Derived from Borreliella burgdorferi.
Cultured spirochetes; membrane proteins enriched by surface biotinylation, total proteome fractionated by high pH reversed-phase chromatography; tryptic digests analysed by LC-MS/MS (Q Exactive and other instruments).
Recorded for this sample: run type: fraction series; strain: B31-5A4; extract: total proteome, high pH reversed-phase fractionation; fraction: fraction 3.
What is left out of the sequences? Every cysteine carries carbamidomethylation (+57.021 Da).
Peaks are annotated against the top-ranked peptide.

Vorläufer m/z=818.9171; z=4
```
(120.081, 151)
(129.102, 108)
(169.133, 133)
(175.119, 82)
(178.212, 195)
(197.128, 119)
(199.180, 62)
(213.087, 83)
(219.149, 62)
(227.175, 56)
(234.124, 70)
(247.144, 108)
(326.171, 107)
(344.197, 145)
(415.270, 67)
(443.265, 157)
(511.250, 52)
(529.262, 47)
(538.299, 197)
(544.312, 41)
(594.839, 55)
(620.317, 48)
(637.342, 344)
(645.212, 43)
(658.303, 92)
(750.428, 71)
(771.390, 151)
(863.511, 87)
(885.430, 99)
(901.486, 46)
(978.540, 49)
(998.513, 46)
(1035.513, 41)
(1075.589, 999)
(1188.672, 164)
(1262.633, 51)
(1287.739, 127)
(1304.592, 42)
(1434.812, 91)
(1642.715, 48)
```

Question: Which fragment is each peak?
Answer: 175.119 -> y1; 637.342 -> y5; 750.428 -> y6; 863.511 -> y7; 978.540 -> y8; 1075.589 -> y9; 538.299 -> y9++; 1188.672 -> y10; 594.839 -> y10++; 1287.739 -> y11; 1434.812 -> y12; 544.312 -> y14+++; 529.262 -> b5; 658.303 -> b6; 771.390 -> b7; 885.430 -> b8; 998.513 -> b9; 1642.715 -> b15; 620.317 -> y5-NH3; 511.250 -> b5-H2O; 169.133 -> internal PV-CO; 197.128 -> internal PV; 199.180 -> internal IL-CO; 213.087 -> internal DP; 219.149 -> internal VF-CO; 227.175 -> internal IL; 247.144 -> internal VF; 326.171 -> internal IPD; 344.197 -> internal PVF; 443.265 -> internal PVFV; 120.081 -> immonium F

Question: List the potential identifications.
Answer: N[Deamidated]GEKVEINIGDNENDPVFVIPDILPHLDR, 99%

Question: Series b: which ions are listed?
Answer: b5, b6, b7, b8, b9 and b15.